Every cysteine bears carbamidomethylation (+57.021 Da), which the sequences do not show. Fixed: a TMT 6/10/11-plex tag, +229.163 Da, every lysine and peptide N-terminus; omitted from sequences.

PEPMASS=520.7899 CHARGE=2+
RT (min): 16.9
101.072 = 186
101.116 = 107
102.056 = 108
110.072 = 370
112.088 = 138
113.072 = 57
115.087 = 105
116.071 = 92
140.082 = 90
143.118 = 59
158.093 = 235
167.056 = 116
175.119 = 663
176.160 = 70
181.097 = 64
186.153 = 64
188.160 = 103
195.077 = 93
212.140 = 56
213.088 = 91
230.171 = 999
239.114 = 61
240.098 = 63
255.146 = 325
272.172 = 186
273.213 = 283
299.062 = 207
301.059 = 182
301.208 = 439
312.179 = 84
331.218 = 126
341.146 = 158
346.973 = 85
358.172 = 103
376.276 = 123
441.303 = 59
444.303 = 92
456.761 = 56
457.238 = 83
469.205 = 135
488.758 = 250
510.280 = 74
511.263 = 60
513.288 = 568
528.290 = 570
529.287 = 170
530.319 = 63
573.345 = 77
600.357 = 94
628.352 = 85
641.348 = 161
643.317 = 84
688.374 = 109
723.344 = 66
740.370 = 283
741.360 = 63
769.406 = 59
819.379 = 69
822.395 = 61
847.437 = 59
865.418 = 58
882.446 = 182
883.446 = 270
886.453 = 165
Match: APDQQPR (secure)
Modified residues: only the fixed ones | Formula: C41[13C]4H74N13[15N]O14 | Calculated monoisotopic mass: 1039.5613 Da | Matched intensity: 54% | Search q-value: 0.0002
Annotated peaks:
101.072 = 186 = Q immonium
101.116 = 107 = unassigned
102.056 = 108 = unassigned
110.072 = 370 = unassigned
112.088 = 138 = R-17 immonium
113.072 = 57 = unassigned
115.087 = 105 = unassigned
116.071 = 92 = unassigned
140.082 = 90 = unassigned
143.118 = 59 = unassigned
158.093 = 235 = y(1)-17
167.056 = 116 = unassigned
175.119 = 663 = y(1)
176.160 = 70 = unassigned
181.097 = 64 = unassigned
186.153 = 64 = unassigned
188.160 = 103 = unassigned
195.077 = 93 = unassigned
212.140 = 56 = unassigned
213.088 = 91 = unassigned
230.171 = 999 = tag ion
239.114 = 61 = unassigned
240.098 = 63 = unassigned
255.146 = 325 = y(2)-17
272.172 = 186 = y(2)
273.213 = 283 = a(1)
299.062 = 207 = unassigned
301.059 = 182 = unassigned
301.208 = 439 = b(1)
312.179 = 84 = unassigned
331.218 = 126 = unassigned
341.146 = 158 = internal PDQ
346.973 = 85 = unassigned
358.172 = 103 = unassigned
376.276 = 123 = unassigned
441.303 = 59 = unassigned
444.303 = 92 = unassigned
456.761 = 56 = unassigned
457.238 = 83 = unassigned
469.205 = 135 = internal PDQQ
488.758 = 250 = unassigned
510.280 = 74 = y(4)-18
511.263 = 60 = y(4)-17
513.288 = 568 = b(3)
528.290 = 570 = y(4)
529.287 = 170 = unassigned
530.319 = 63 = unassigned
573.345 = 77 = unassigned
600.357 = 94 = unassigned
628.352 = 85 = unassigned
641.348 = 161 = b(4)
643.317 = 84 = y(5)
688.374 = 109 = unassigned
723.344 = 66 = y(6)-17
740.370 = 283 = y(6)
741.360 = 63 = unassigned
769.406 = 59 = b(5)
819.379 = 69 = unassigned
822.395 = 61 = unassigned
847.437 = 59 = unassigned
865.418 = 58 = unassigned
882.446 = 182 = unassigned
883.446 = 270 = unassigned
886.453 = 165 = unassigned

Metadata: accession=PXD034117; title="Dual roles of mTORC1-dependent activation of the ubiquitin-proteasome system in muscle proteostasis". Sample species: Mus musculus. The sample: material: skeletal muscle. The protein sample was treated with trypsin for digestion. Mass spectrometer: Q Exactive HF.